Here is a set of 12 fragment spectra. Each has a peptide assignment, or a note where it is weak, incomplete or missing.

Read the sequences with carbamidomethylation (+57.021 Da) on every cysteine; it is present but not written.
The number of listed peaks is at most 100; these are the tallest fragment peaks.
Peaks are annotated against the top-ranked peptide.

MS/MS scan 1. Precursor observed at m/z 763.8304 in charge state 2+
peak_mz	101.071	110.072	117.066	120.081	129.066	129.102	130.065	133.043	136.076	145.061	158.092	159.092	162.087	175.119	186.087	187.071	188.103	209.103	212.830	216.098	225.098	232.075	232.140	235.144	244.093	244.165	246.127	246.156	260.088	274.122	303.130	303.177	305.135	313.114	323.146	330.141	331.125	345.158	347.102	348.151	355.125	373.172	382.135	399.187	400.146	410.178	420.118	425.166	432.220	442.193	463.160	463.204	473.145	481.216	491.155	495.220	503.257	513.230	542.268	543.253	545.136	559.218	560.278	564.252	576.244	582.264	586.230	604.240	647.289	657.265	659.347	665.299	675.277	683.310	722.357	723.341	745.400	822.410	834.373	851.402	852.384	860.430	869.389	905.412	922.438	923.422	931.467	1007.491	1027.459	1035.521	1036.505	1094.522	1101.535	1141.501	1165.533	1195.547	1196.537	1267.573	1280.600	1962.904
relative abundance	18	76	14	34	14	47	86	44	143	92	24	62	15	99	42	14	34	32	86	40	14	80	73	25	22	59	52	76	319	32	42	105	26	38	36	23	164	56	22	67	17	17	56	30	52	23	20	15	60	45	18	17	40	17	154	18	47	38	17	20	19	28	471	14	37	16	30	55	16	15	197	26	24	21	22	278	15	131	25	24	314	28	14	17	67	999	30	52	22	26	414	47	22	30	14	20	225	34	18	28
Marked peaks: 175.119 is y1+ +R; 232.140 is y2+ +G; 303.177 is y3+ +A; 432.220 is y4+ +Q[+0.9840]; 560.278 is y5+ +Q; 723.341 is y6+ +Y; 852.384 is y7+ +E; 923.422 is y8+ +A; 1036.505 is y9+ +I; 1196.537 is y10+ +C; 1267.573 is y11+ +A; 145.061 is b2+ +SG; 260.088 is b3+ +D; 331.125 is b4+ +A; 491.155 is b5+ +C; 604.240 is b6+ +I; 675.277 is b7+ +A; 158.092 is y1-NH3+; 543.253 is y5-NH3+; 834.373 is y7-H2O+; 905.412 is y8-H2O+; 313.114 is b4-H2O+; 473.145 is b5-H2O+; 586.230 is b6-H2O+; 657.265 is b7-H2O+; 117.066 is a2+; 303.130 is a4+; 463.160 is a5+; 576.244 is a6+; 129.066 is AG internal; 187.071 is DA internal; 232.075 is AC internal; 244.093 is GDA internal; 246.127 is CI-CO internal; 274.122 is CI internal; 345.158 is ACI internal; 347.102 is DAC internal; 101.071 is Imm-Q; 133.043 is Imm-C(cam); 136.076 is Imm-Y
Best match: SGDACIAEYQQ[+0.9840]AGR 0.98

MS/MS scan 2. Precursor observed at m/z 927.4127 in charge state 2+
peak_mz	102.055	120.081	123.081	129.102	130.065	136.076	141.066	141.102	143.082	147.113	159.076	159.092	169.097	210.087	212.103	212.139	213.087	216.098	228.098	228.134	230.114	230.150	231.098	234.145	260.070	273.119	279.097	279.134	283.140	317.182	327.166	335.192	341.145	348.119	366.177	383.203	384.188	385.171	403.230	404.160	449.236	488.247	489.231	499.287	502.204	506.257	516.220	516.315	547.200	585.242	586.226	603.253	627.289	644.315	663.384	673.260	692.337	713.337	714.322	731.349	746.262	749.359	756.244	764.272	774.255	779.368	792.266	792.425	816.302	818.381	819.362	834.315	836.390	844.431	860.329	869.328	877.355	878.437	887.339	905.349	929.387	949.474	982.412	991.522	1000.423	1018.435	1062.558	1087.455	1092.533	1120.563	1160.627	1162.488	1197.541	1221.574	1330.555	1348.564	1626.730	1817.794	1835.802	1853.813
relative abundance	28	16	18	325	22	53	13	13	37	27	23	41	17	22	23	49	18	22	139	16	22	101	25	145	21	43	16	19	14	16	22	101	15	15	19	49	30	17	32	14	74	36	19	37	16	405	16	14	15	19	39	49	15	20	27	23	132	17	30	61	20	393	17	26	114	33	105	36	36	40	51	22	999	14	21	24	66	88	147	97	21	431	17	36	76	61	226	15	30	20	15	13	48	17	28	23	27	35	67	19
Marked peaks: none made
Best match: no peptide assigned

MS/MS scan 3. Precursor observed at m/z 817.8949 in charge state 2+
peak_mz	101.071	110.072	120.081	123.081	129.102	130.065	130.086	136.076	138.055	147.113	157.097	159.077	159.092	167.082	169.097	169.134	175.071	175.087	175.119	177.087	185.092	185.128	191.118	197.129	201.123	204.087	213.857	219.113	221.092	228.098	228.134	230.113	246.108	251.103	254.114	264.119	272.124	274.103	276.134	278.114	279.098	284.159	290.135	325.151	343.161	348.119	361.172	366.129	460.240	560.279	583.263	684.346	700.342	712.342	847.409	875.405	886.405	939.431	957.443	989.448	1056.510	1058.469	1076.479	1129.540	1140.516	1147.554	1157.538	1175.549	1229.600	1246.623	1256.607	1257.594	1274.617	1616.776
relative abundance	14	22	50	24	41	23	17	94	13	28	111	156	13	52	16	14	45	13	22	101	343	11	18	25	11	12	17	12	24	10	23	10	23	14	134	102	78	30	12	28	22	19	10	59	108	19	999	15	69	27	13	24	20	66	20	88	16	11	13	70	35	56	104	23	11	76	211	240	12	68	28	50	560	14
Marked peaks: 177.087 is y2+ +SA; 264.119 is y3+ +S; 361.172 is y4+ +P; 460.240 is y5+ +V; 219.113 is b2+ +AF; 276.134 is b3+ +G; 712.342 is b7+; 875.405 is b8+ +Y; 989.448 is b9+ +N; 1076.479 is b10+ +S; 1175.549 is b11+ +V; 1274.617 is b12+ +V; 159.077 is y2-H2O+; 246.108 is y3-H2O+; 343.161 is y4-H2O+; 1058.469 is b10-H2O+; 1157.538 is b11-H2O+; 1256.607 is b12-H2O+; 1257.594 is b12-NH3+; 191.118 is a2+; 684.346 is a7+; 847.409 is a8+; 1147.554 is a11+; 1246.623 is a12+; 157.097 is PS-CO internal; 167.082 is PS-H2O internal; 169.134 is VP-CO internal; 175.071 is SS internal; 185.092 is PS internal; 197.129 is VP internal; 228.134 is GLG internal; 254.114 is PSS-H2O internal; 272.124 is PSS internal; 278.114 is YN internal; 284.159 is VPS internal; 110.072 is Imm-H; 120.081 is Imm-F; 136.076 is Imm-Y
Best match: AFGLGEHYNSVVPSSA 0.99

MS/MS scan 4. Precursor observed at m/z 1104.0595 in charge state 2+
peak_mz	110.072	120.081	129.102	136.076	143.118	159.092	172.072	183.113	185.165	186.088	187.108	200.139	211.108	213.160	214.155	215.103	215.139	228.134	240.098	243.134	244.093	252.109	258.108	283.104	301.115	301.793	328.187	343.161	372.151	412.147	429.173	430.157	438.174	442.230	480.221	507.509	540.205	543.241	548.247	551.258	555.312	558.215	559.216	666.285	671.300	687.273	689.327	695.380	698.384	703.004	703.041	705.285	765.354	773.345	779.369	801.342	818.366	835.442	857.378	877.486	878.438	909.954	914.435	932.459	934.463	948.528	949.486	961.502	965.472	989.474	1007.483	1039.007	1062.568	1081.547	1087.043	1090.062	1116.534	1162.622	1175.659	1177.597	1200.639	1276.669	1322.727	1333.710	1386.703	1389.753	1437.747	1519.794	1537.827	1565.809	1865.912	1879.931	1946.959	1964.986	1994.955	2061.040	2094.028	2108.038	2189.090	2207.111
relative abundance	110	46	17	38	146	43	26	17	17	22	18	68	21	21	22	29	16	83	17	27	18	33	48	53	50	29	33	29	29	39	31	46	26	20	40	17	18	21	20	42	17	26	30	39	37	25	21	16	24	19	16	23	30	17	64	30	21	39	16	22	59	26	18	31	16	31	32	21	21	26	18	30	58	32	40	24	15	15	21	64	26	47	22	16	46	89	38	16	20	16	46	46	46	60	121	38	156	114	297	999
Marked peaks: 1865.912 is y16+; 1994.955 is y17+ +E; 2094.028 is y18+ +V; 213.160 is b2+ +LV; 1946.959 is b17+; 129.102 is y1-H2O+; 989.474 is y17-NH3++; 1039.007 is y18-NH3++; 965.472 is b17-NH3++; 185.165 is a2+; 2207.111 is p+
Best match: LVEEISGNELVEVLQIKNK + an iron(III) ion in place of three protons (+52.911 Da) (site open) 0.35; else another sequence or form 0.65

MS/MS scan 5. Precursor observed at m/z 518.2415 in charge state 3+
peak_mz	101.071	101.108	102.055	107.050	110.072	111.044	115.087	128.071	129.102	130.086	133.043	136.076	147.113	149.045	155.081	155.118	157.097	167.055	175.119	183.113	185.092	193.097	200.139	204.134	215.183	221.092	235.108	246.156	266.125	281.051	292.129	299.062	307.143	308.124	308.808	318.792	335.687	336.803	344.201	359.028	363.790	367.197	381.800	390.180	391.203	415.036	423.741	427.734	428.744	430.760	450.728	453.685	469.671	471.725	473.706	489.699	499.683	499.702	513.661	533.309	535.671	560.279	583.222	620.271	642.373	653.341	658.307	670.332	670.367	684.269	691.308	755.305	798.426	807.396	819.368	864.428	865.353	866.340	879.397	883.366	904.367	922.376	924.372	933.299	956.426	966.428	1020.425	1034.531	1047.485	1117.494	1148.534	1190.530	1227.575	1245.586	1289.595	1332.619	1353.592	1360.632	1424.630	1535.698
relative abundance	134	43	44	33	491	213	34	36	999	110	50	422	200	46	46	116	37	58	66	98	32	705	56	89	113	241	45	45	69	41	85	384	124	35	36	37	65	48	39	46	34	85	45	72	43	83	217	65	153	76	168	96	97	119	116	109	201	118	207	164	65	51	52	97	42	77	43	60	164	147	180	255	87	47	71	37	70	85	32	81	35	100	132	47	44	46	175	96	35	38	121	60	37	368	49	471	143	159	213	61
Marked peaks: 147.113 is y1+ +K; 307.143 is y2+ +C; 583.222 is y4+ +EM[+15.9949]; 684.269 is y5+ +T; 755.305 is y6+ +A; 883.366 is y7+ +Q; 1020.425 is y8+ +H; 1190.530 is y10+ +GI; 1353.592 is y11+ +Y; 1424.630 is y12+ +A; 200.139 is b2+ +KA; 533.309 is b5+ +YGI; 670.367 is b6+ +H; 335.687 is b6++; 798.426 is b7+ +Q; 129.102 is y1-H2O+; 130.086 is y1-NH3+; 390.180 is y3-CH4SO+; 620.271 is y5-CH4SO+; 691.308 is y6-CH4SO+; 819.368 is y7-CH4SO+; 865.353 is y7-H2O+; 866.340 is y7-NH3+; 956.426 is y8-CH4SO+; 1289.595 is y11-CH4SO+; 1360.632 is y12-CH4SO+; 183.113 is b2-NH3+; 653.341 is b6-NH3+; 391.203 is b7-NH3++; 101.108 is a1+; 642.373 is a6+; 292.129 is AYG internal; 101.071 is Imm-Q; 102.055 is Imm-E; 110.072 is Imm-H; 133.043 is Imm-C(cam); 136.076 is Imm-Y
Best match: KAYGIHQATEM[+15.9949]CK 0.90

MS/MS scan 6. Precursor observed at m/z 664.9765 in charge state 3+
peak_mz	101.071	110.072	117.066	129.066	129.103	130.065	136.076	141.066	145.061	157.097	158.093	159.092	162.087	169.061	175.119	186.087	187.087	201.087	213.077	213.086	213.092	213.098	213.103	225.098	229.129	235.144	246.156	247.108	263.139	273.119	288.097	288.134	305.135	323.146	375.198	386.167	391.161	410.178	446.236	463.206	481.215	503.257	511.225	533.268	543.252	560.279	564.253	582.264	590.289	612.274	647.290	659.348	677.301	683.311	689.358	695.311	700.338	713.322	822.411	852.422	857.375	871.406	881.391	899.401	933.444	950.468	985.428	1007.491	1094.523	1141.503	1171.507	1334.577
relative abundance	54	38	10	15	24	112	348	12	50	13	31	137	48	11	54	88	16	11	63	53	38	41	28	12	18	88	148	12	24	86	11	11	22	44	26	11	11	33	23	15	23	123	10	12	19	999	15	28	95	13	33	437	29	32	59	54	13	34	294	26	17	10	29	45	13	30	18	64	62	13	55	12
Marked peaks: 175.119 is y1+ +R; 246.156 is y2+ +A; 375.198 is y3+ +E; 446.236 is y4+ +A; 503.257 is y5+ +G; 560.279 is y6+ +G; 659.348 is y7+ +V; 822.411 is y8+ +Y; 950.468 is y9+ +Q; 1007.491 is y10+ +G; 1094.523 is y11+ +S; 186.087 is b2+ +NA; 323.146 is b3+ +H; 410.178 is b4+ +S; 511.225 is b5+ +T; 612.274 is b6+ +T; 713.322 is b7+ +T; 899.401 is b8+ +W; 1171.507 is b11+ +SGQ; 1334.577 is b12+ +Y; 229.129 is y2-NH3+; 543.252 is y6-NH3+; 933.444 is y9-NH3+; 169.061 is b2-NH3+; 305.135 is b3-H2O+; 695.311 is b7-H2O+; 881.391 is b8-H2O+; 158.093 is a2+; 871.406 is a8+; 117.066 is SG-CO internal; 129.066 is GA internal; 129.103 is VG-CO internal; 145.061 is SG internal; 157.097 is VG internal; 201.087 is AE internal; 225.098 is HS internal; 235.144 is YV-CO internal; 263.139 is YV internal; 273.119 is SGQ internal; 288.134 is TW internal; 101.071 is Imm-Q; 110.072 is Imm-H; 136.076 is Imm-Y; 159.092 is Imm-W
Best match: NAHSTTTWSGQYVGGAEAR 0.75; else another sequence or form 0.25

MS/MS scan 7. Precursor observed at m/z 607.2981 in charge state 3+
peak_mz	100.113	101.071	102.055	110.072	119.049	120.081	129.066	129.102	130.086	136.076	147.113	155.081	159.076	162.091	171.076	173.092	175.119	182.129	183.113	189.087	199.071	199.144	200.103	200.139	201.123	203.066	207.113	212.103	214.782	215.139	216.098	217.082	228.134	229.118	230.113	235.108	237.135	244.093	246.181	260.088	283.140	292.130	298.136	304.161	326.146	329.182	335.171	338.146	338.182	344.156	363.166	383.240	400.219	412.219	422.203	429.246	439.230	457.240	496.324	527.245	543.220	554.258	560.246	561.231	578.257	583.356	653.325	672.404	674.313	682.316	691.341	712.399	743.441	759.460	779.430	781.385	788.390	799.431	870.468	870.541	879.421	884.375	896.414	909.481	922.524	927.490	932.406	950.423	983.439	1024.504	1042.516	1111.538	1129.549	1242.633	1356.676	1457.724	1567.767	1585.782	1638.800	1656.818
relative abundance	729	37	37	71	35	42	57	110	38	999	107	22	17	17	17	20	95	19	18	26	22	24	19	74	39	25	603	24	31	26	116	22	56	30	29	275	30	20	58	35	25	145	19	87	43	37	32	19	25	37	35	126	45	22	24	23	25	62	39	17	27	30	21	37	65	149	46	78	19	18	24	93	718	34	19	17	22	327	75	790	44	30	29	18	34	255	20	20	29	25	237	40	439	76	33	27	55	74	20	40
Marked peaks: 147.113 is y1+ +K; 246.181 is y2+ +V; 383.240 is y3+ +H; 496.324 is y4+ +L; 583.356 is y5+ +S; 712.399 is y6+ +E; 799.431 is y7+ +S; 400.219 is y7++; 870.468 is y8+ +A; 927.490 is y9+ +G; 1042.516 is y10+ +D; 1129.549 is y11+ +S; 1242.633 is y12+ +L; 1356.676 is y13+ +N; 1457.724 is y14+ +T; 1585.782 is y16+ +GA; 1656.818 is y17+ +A; 235.108 is b2+ +YA; 292.130 is b3+ +G; 363.166 is b4+ +A; 578.257 is b6+ +TN; 691.341 is b7+ +L; 950.423 is b10+ +SDG; 129.102 is y1-H2O+; 130.086 is y1-NH3+; 909.481 is y9-H2O+; 1024.504 is y10-H2O+; 1111.538 is y11-H2O+; 1567.767 is y16-H2O+; 1638.800 is y17-H2O+; 560.246 is b6-H2O+; 561.231 is b6-NH3+; 674.313 is b7-NH3+; 932.406 is b10-H2O+; 207.113 is a2+; 335.171 is a4+; 101.071 is AG-CO internal; 129.066 is AG internal; 155.081 is AT-H2O internal; 159.076 is AS internal; 173.092 is AT internal; 183.113 is LS-H2O internal; 189.087 is SE-CO internal; 199.071 is SE-H2O internal; 200.103 is AGA internal; 200.139 is NL-CO internal; 201.123 is LS internal; 203.066 is SD internal; 212.103 is GAT-H2O internal; 216.098 is TN internal; 217.082 is SE internal; 228.134 is NL internal; 230.113 is GAT internal; 237.135 is HV internal; 244.093 is DGA internal; 260.088 is SDG internal; 329.182 is TNL internal; 338.182 is SLH internal; 344.156 is GATN internal; 102.055 is Imm-E; 110.072 is Imm-H; 136.076 is Imm-Y
Best match: YAGATNLSDGASESLHVK 0.75; else another sequence or form 0.25

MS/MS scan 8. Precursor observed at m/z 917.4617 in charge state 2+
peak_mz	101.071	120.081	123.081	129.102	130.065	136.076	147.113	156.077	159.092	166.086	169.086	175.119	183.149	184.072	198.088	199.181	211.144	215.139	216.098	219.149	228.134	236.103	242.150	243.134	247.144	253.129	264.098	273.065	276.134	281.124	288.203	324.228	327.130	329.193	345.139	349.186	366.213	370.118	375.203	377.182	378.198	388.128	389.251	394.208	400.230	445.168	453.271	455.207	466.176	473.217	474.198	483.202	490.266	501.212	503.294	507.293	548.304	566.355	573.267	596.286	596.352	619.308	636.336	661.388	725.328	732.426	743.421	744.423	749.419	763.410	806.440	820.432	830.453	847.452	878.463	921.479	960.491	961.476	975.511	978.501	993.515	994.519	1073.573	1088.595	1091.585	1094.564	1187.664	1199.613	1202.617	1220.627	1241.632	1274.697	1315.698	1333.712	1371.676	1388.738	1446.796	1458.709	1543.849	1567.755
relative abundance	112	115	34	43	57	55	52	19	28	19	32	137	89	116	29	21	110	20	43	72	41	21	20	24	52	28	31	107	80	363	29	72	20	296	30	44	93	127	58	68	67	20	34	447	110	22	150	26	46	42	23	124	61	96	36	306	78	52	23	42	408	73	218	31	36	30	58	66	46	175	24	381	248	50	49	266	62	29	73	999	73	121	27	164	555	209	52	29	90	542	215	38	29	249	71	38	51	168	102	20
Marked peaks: 175.119 is y1+ +R; 288.203 is y2+ +I; 389.251 is y3+ +T; 503.294 is y4+ +N; 763.410 is y6+ +PY; 820.432 is y7+ +G; 921.479 is y8+ +T; 978.501 is y9+ +G; 1091.585 is y10+ +L; 1220.627 is y11+ +E; 1333.712 is y12+ +L; 1446.796 is y13+ +L; 388.128 is b3+ +CNP[+15.9949]; 501.212 is b4+ +L; 960.491 is y9-H2O+; 961.476 is y9-NH3+; 1073.573 is y10-H2O+; 1202.617 is y11-H2O+; 1315.698 is y12-H2O+; 370.118 is b3-H2O+; 483.202 is b4-H2O+; 596.286 is b5-H2O+; 725.328 is b6-H2O+; 473.217 is a4+; 198.088 is GTG-H2O internal; 216.098 is GTG internal; 136.076 is Imm-Y
Best match: CNP[+15.9949]LLELGTGPYNTIR 0.30; else another sequence or form 0.70

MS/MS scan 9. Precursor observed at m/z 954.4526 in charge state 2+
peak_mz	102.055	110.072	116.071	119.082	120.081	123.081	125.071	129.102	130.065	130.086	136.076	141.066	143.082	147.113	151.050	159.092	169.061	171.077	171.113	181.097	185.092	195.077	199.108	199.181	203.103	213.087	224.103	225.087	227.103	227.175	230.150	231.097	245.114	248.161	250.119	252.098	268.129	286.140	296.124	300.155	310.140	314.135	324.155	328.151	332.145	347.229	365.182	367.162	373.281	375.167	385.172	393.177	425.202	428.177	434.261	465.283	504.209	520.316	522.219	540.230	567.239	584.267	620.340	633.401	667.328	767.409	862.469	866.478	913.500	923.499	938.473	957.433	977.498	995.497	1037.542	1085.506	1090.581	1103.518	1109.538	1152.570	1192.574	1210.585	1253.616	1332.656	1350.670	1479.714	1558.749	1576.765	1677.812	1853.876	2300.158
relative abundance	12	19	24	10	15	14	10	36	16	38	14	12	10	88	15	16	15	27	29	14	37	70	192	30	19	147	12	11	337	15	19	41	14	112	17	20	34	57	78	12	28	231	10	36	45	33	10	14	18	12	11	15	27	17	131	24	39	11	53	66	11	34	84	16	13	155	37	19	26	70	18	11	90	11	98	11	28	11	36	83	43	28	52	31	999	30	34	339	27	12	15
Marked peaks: 147.113 is y1+ +K; 248.161 is y2+ +T; 347.229 is y3+ +V; 434.261 is y4+ +S; 620.340 is y5+ +W; 767.409 is y6+ +F; 866.478 is y7+ +V; 923.499 is y8+ +G; 1037.542 is y9+ +N; 1152.570 is y10+ +D; 1253.616 is y11+ +T; 1350.670 is y12+ +P; 1479.714 is y13+ +E; 1576.765 is y14+ +P; 1677.812 is y15+ +T; 231.097 is b2+ +[+42.0106]-TS; 332.145 is b3+ +T; 129.102 is y1-H2O+; 130.086 is y1-NH3+; 230.150 is y2-H2O+; 1332.656 is y12-H2O+; 667.328 is y12-NH3++; 1558.749 is y14-H2O+; 213.087 is b2-H2O+; 314.135 is b3-H2O+; 540.230 is b5-H2O+; 116.071 is a1+; 203.103 is a2+; 171.113 is TP-CO internal; 181.097 is TP-H2O internal; 199.108 is TP internal; 227.103 is PE internal; 268.129 is STP-H2O internal; 286.140 is STP internal; 310.140 is TPE-H2O internal; 324.155 is PEP internal; 328.151 is TPE internal; 425.202 is TPEP internal; 428.177 is PTDN internal; 584.267 is PTDNGV internal; 102.055 is Imm-E; 120.081 is Imm-F; 159.092 is Imm-W
Best match: [+42.0106]-TSTPEPTDNGVFWSVTK 0.80; else another sequence or form 0.20

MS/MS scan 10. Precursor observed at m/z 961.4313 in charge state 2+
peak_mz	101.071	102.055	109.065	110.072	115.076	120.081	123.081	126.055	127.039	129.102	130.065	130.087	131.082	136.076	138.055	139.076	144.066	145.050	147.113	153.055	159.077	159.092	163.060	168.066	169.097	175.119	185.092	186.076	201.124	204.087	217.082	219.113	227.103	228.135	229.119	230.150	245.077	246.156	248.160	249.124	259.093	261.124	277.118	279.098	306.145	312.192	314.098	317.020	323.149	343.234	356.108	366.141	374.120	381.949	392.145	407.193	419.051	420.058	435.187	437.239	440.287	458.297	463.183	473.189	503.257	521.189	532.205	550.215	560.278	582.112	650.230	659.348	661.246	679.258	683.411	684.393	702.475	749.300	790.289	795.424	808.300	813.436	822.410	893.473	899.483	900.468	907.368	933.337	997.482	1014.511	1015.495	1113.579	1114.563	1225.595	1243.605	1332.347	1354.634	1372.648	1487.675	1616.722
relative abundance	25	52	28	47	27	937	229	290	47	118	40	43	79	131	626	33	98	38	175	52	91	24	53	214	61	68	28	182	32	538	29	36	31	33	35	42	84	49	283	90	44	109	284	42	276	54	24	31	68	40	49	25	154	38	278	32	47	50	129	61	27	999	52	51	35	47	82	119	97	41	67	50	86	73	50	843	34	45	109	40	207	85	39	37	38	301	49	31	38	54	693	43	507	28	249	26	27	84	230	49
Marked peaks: 147.113 is y1+ +K; 248.160 is y2+ +T; 458.297 is y4+ +PI; 684.393 is y6+ +PQ[+0.9840]; 813.436 is y7+ +E; 900.468 is y8+ +S; 1015.495 is y9+ +D; 1114.563 is y10+ +V; 1243.605 is y11+ +E; 1372.648 is y12+ +E; 1487.675 is y13+ +D; 1616.722 is y14+ +E; 159.077 is b2+ +SA; 306.145 is b3+ +F; 435.187 is b4+ +E; 550.215 is b5+ +D; 679.258 is b6+ +E; 808.300 is b7+ +E; 907.368 is b8+ +V; 129.102 is y1-H2O+; 130.087 is y1-NH3+; 230.150 is y2-H2O+; 343.234 is y3-H2O+; 440.287 is y4-H2O+; 795.424 is y7-H2O+; 997.482 is y9-H2O+; 1225.595 is y11-H2O+; 1354.634 is y12-H2O+; 532.205 is b5-H2O+; 661.246 is b6-H2O+; 790.289 is b7-H2O+; 131.082 is a2+; 407.193 is a4+; 201.124 is EV-CO internal; 217.082 is SE internal; 219.113 is AF internal; 227.103 is EP internal; 229.119 is EV internal; 245.077 is ED internal; 249.124 is FE-CO internal; 259.093 is EE internal; 277.118 is FE internal; 312.192 is PIT internal; 356.108 is EDE-H2O internal; 374.120 is EDE internal; 392.145 is FED internal; 437.239 is PQ[+0.9840]PI internal; 463.183 is AFED internal; 473.189 is DEEV internal; 521.189 is FEDE internal; 102.055 is Imm-E; 120.081 is Imm-F
Best match: SAFEDEEVDSEPQ[+0.9840]PITK 0.98

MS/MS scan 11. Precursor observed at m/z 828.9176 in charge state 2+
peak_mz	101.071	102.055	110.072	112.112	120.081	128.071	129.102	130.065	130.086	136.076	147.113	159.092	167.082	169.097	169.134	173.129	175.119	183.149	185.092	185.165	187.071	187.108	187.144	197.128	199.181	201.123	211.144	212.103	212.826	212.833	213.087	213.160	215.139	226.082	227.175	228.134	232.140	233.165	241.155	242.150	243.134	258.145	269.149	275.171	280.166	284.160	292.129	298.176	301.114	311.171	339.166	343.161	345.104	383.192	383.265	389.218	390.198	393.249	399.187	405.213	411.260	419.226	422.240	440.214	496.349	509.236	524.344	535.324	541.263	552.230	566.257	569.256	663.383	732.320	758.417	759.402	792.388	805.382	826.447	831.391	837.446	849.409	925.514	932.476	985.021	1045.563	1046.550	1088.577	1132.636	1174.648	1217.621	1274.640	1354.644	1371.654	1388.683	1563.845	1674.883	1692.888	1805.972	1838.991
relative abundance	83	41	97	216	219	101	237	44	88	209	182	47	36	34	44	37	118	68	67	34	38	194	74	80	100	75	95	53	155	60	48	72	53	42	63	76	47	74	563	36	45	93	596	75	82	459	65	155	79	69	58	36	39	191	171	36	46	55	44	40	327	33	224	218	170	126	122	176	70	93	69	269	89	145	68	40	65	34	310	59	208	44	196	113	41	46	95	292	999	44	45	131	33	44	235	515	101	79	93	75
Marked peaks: 147.113 is y1+ +K; 275.171 is y2+ +Q; 422.240 is y3+ +F; 535.324 is y4+ +L; 663.383 is y5+ +Q; 826.447 is y6+ +Y; 925.514 is y7+ +V; 1088.577 is y8+ +Y; 1217.621 is y9+ +E; 1274.640 is y10+ +G; 1388.683 is y11+ +N; 269.149 is b2+ +[+26.0157]-IE; 383.192 is b3+ +N; 440.214 is b4+ +G; 569.256 is b5+ +E; 732.320 is b6+ +Y; 831.391 is b7+ +V; 129.102 is y1-H2O+; 130.086 is y1-NH3+; 258.145 is y2-NH3+; 405.213 is y3-NH3+; 1371.654 is y11-NH3+; 552.230 is b5-NH3+; 112.112 is a1+; 241.155 is a2+; 541.263 is a5+; 301.114 is ENG internal; 389.218 is QLF internal; 101.071 is Imm-Q; 102.055 is Imm-E; 120.081 is Imm-F; 136.076 is Imm-Y
Best match: [+26.0157]-IENGEYVYQLFQK 0.85; else another sequence or form 0.15

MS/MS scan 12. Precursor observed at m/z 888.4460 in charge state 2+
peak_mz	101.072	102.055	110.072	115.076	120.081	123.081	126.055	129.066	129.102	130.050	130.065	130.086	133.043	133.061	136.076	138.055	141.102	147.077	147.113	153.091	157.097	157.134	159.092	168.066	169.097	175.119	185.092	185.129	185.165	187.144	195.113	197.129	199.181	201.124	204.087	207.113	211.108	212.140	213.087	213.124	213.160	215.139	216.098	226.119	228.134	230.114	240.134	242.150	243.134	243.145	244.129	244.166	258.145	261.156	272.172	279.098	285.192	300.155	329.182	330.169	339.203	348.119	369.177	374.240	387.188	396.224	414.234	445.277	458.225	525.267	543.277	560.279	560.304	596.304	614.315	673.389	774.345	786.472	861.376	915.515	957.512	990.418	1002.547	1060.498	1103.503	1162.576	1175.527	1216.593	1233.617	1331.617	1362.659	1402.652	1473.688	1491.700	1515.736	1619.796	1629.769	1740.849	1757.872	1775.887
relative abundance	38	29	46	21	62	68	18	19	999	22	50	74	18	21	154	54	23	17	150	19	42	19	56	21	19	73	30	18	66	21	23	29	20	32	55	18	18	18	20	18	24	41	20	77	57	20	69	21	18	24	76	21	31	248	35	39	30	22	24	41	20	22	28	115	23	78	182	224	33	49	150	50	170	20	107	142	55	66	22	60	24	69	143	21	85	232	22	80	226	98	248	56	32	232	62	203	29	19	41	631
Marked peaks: 147.113 is y1+ +K; 261.156 is y2+ +N; 374.240 is y3+ +L; 445.277 is y4+ +A; 560.304 is y5+ +D; 673.389 is y6+ +I; 786.472 is y7+ +I; 915.515 is y8+ +E; 1002.547 is y9+ +S; 1162.576 is y10+ +C; 1233.617 is y11+ +A; 1362.659 is y12+ +E; 1491.700 is y13+ +E; 1619.796 is y14+ +K; 157.097 is b2+ +GV; 285.192 is b3+ +K; 414.234 is b4+ +E; 543.277 is b5+ +E; 614.315 is b6+ +A; 774.345 is b7+ +C; 861.376 is b8+ +S; 990.418 is b9+ +E; 1103.503 is b10+ +I; 1216.593 is b11+ +I; 1331.617 is b12+ +D; 1402.652 is b13+ +A; 1515.736 is b14+ +L; 1629.769 is b15+ +N; 130.086 is y1-NH3+; 243.145 is y2-H2O+; 244.129 is y2-NH3+; 1473.688 is y13-H2O+; 396.224 is b4-H2O+; 525.267 is b5-H2O+; 596.304 is b6-H2O+; 129.102 is a2+; 1775.887 is p+; 157.134 is AL-CO internal; 185.129 is AL internal; 215.139 is EI-CO internal; 228.134 is LN internal; 240.134 is KE-H2O internal; 243.134 is EI internal; 258.145 is KE internal; 300.155 is IDA internal; 330.169 is SEI internal; 369.177 is KEE-H2O internal; 387.188 is KEE internal; 458.225 is KEEA internal; 102.055 is Imm-E; 133.043 is Imm-C(cam)
Best match: GVKEEACSEIIDALNK 0.75; else another sequence or form 0.25

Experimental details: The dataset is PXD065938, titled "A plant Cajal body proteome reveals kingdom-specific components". Source organism: Nicotiana benthamiana. Cleaved with trypsin. Fragments with a clear isotope pattern were recalculated as singly charged ions.